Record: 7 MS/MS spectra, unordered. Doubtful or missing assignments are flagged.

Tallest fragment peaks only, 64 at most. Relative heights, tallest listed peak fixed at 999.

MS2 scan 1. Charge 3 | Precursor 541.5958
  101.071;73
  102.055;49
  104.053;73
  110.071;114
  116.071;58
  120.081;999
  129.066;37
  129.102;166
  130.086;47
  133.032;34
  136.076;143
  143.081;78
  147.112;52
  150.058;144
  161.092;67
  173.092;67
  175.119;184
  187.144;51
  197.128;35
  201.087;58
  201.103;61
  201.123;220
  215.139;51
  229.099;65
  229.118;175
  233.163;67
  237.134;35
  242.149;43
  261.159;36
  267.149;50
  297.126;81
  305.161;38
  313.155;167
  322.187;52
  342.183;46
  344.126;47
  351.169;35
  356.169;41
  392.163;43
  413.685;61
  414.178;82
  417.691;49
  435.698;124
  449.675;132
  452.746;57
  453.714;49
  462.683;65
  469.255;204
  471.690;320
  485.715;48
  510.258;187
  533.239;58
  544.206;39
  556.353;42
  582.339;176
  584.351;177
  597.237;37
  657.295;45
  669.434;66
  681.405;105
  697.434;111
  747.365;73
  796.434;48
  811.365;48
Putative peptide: TSTSIIADDVLFFR + a calcium ion in place of two protons (+37.947 Da) (site open) (confidence 40%)
Peak identities:
m/z 120.081: imm(F)
m/z 161.092: a2
m/z 175.119: y1
m/z 305.161: y2-NH3
m/z 322.187: y2
m/z 469.255: y3
m/z 582.339: y4
m/z 681.405: y5
m/z 796.434: y6

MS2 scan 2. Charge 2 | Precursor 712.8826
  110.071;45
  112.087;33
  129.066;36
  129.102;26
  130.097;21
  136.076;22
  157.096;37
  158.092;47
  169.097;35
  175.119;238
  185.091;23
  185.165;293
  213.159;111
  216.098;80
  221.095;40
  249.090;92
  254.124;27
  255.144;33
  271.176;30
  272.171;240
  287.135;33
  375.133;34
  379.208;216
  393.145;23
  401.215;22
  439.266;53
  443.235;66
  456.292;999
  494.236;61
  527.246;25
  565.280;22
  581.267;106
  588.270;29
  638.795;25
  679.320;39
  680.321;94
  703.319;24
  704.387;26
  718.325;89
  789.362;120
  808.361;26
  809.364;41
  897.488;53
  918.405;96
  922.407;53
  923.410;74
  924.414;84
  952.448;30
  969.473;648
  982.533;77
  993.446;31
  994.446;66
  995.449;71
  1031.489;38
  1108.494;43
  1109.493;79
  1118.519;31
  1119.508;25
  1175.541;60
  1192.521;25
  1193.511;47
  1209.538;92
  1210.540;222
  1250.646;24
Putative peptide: ATNRPNSIDPALR (confidence 70%)
Peak identities:
m/z 112.087: imm(R-NH3)
m/z 158.092: y1-NH3
m/z 175.119: y1
m/z 271.176: y2-NH3
m/z 287.135: b3
m/z 439.266: y4-NH3
m/z 443.235: b4
m/z 456.292: y4
m/z 527.246: internal-PNSID
m/z 952.448: b9-NH3
m/z 969.473: b9
m/z 982.533: y9
m/z 1250.646: b12

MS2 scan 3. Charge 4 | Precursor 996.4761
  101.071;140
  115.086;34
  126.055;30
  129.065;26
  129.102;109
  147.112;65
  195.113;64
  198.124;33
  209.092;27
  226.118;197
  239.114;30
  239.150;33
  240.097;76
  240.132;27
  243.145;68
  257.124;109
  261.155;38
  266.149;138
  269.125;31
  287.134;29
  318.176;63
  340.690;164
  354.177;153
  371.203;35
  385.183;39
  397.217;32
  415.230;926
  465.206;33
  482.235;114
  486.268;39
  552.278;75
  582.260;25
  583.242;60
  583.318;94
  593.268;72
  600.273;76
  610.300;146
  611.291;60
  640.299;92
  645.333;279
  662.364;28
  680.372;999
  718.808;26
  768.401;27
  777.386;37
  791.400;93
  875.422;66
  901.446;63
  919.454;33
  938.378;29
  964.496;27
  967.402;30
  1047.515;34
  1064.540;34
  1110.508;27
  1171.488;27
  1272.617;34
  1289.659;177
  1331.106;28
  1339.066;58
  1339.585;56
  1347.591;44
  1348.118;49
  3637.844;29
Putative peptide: QKNNN(+0.98)GPSNTNGAVANNNNKPQSAQQPQQQQPPAPGNK via the M+2 peak (confidence 80%); or QKNN(+0.98)NGPSNTNGAVANNNNKPQSAQQPQQQQPPAPGNK via the M+2 peak (confidence 5%)
Peak identities (first sequence):
m/z 101.071: a1
m/z 129.065: internal-GA
m/z 129.102: y1-H2O
m/z 147.112: y1
m/z 195.113: internal-PP
m/z 198.124: internal-PQ-CO
m/z 226.118: internal-PQ
m/z 239.150: b2-H2O
m/z 240.132: b2-NH3
m/z 243.145: y2-H2O
m/z 257.124: internal-QQ
m/z 261.155: y2
m/z 266.149: internal-PPA
m/z 269.125: internal-PGN
m/z 287.134: internal-QSA
m/z 318.176: y3
m/z 340.690: y7++
m/z 354.177: b3-NH3
m/z 371.203: b3
m/z 385.183: internal-QQQ
m/z 397.217: y4-H2O
m/z 415.230: y4
m/z 482.235: internal-QQPQ
m/z 486.268: y5
m/z 582.260: b5-H2O
m/z 583.242: b5-NH3
m/z 583.318: y6
m/z 600.273: b5
m/z 640.299: internal-PQSAQQ
m/z 645.333: y12++
m/z 680.372: y7
m/z 791.400: y8-NH3
m/z 919.454: y9-NH3
m/z 1047.515: y30+++
m/z 1064.540: y10
m/z 1289.659: y12

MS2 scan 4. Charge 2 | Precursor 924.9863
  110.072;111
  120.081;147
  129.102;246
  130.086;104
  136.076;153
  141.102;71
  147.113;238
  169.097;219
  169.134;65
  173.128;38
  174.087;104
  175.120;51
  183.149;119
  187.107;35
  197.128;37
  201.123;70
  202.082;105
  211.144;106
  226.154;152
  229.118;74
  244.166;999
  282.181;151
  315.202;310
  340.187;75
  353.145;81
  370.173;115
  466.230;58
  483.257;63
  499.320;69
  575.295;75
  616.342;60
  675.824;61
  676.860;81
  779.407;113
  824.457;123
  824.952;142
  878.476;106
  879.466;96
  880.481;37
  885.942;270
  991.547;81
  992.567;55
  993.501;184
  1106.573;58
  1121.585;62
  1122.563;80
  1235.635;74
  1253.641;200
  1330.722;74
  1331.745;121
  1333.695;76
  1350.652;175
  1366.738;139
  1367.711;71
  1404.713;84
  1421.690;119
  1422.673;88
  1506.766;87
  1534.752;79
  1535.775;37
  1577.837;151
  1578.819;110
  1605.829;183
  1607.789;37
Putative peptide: NSPAIIFIDEIDAIAPK plus a sodium ion in place of a proton (+21.982 Da), site not determined (confidence 90%)
Peak identities:
m/z 120.081: imm(F)
m/z 129.102: y1-H2O
m/z 130.086: y1-NH3
m/z 141.102: internal-PA-CO
m/z 147.113: y1
m/z 169.097: internal-PA
m/z 174.087: a2
m/z 201.123: internal-ID-CO
m/z 202.082: b2
m/z 226.154: y2-H2O
m/z 229.118: internal-ID
m/z 244.166: y2
m/z 282.181: internal-PAI
m/z 315.202: y3
m/z 353.145: b4-NH3
m/z 370.173: b4
m/z 466.230: b5-NH3
m/z 483.257: b5
m/z 499.320: y5
m/z 824.457: y15++
m/z 824.952: y15++ 13C
m/z 993.501: b9
m/z 1106.573: y10
m/z 1122.563: b10
m/z 1235.635: b11
m/z 1253.641: y11
m/z 1350.652: b12
m/z 1366.738: y12
m/z 1421.690: b13
m/z 1534.752: b14
m/z 1605.829: b15

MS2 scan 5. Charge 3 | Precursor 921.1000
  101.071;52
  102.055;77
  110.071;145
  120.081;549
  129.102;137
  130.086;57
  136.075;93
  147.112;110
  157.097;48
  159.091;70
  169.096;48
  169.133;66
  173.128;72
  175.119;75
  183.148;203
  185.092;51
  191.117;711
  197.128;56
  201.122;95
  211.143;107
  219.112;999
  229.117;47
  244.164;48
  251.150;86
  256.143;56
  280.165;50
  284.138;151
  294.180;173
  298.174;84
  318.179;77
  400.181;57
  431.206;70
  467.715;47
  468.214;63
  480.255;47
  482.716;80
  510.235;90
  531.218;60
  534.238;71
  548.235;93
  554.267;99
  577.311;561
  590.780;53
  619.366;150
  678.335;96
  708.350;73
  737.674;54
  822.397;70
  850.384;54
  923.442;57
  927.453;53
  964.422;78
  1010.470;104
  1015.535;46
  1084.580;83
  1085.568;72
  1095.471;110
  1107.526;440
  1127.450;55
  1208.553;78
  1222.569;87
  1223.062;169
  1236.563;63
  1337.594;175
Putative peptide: AFVPISGWHGDNMLEPSTNMPWFK (confidence 99%)
Modified residues: none | Monoisotopic mass: 2760.2829 Da | Intensity explained: 76% | Peptide ends: one end was not made by the enzyme
Peak identities:
m/z 102.055: imm(E)
m/z 110.071: imm(H)
m/z 120.081: imm(F)
m/z 129.102: y1-H2O
m/z 130.086: y1-NH3
m/z 147.112: y1
m/z 157.097: internal-PS-CO
m/z 159.091: imm(W)
m/z 169.133: internal-VP-CO
m/z 173.128: internal-IS-CO
m/z 183.148: internal-PI-CO
m/z 185.092: internal-PS
m/z 191.117: a2
m/z 197.128: internal-VP
m/z 201.122: internal-IS
m/z 211.143: internal-PI
m/z 219.112: b2
m/z 256.143: internal-PW-CO
m/z 280.165: internal-PIS-H2O
m/z 284.138: internal-PW
m/z 294.180: y2
m/z 298.174: internal-PIS
m/z 318.179: b3
m/z 400.181: internal-PSTN
m/z 431.206: internal-PWF
m/z 480.255: y3
m/z 531.218: internal-PSTNM
m/z 554.267: y9++
m/z 577.311: y4
m/z 678.335: internal-PISGWH
m/z 708.350: y5
m/z 822.397: y6
m/z 923.442: y7
m/z 1010.470: y8
m/z 1107.526: y9
m/z 1222.569: y21++
m/z 1223.062: y21++ 13C
m/z 1236.563: y10

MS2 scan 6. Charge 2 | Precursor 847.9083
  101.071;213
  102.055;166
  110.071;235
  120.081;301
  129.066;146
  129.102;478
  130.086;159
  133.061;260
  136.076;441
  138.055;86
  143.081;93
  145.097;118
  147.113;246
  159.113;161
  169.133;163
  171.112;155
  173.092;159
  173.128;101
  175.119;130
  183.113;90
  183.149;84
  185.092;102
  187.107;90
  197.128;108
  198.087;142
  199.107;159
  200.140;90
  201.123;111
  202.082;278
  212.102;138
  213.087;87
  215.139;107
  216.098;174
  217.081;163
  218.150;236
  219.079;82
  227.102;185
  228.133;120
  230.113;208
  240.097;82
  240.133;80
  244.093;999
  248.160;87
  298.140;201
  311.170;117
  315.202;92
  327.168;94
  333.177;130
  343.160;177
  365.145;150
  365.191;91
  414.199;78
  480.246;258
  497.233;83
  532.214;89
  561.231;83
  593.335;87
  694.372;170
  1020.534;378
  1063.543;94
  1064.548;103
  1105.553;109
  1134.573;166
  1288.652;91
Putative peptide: N(+0.98)QVAM(+15.99)NPTQTIFDAK (confidence 90%); or NQ(+0.98)VAM(+15.99)NPTQTIFDAK (confidence 5%)
Modified residues: deamidation on N1 and oxidation on M5 | Monoisotopic mass: 1693.7981 Da | Intensity explained: 45%
Peak identities (first sequence):
m/z 101.071: imm(Q)
m/z 120.081: imm(F)
m/z 129.102: y1-H2O
m/z 130.086: y1-NH3
m/z 147.113: y1
m/z 200.140: y2-H2O
m/z 201.123: y2-NH3
m/z 216.098: a2
m/z 218.150: y2
m/z 244.093: b2
m/z 327.168: internal-PTQ
m/z 333.177: y3
m/z 343.160: b3
m/z 414.199: b4
m/z 480.246: y4
m/z 497.233: b5-CH4SO
m/z 561.231: b5
m/z 593.335: y5
m/z 694.372: y6
m/z 1020.534: y9
m/z 1134.573: y10
m/z 1288.652: y12-CH4SO

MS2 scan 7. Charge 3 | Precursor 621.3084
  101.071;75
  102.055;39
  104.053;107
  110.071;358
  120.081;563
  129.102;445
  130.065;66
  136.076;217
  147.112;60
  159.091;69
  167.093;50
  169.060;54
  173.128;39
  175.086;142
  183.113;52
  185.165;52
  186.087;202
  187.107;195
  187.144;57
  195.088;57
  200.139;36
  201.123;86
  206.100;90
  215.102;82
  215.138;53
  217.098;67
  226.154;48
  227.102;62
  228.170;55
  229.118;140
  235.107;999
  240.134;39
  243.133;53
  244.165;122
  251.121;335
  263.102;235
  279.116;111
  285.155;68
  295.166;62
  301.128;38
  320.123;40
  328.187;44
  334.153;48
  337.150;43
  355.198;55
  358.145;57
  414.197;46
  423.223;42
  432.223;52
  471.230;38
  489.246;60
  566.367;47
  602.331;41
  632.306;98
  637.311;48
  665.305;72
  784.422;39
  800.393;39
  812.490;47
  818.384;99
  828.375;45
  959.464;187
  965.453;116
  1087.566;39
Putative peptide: DFGQVEVKPEMIGHYL (confidence 95%)
Modified residues: none | Monoisotopic mass: 1860.9080 Da | Intensity explained: 59% | Peptide ends: one end was not made by the enzyme
Peak identities:
m/z 101.071: imm(Q)
m/z 102.055: imm(E)
m/z 104.053: imm(M)
m/z 110.071: imm(H)
m/z 120.081: imm(F)
m/z 136.076: imm(Y)
m/z 167.093: internal-GH-CO
m/z 186.087: internal-GQ
m/z 195.088: internal-GH
m/z 201.123: internal-VE-CO
m/z 226.154: internal-KP
m/z 227.102: internal-PE
m/z 228.170: internal-VK
m/z 229.118: internal-VE
m/z 235.107: a2
m/z 263.102: b2
m/z 285.155: internal-GQV
m/z 295.166: y2
m/z 301.128: internal-HY
m/z 320.123: b3
m/z 328.187: internal-VEV
m/z 355.198: internal-KPE
m/z 358.145: internal-PEM
m/z 414.197: internal-GQVE
m/z 432.223: y3
m/z 471.230: y8-H2O++
m/z 489.246: y4
m/z 602.331: y5
m/z 665.305: internal-PEMIGH
m/z 959.464: y8
m/z 1087.566: y9

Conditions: Sample from Drosophila melanogaster. Proteolysis was carried out with trypsin. Fragmentation by HCD; spectra measured on Q Exactive.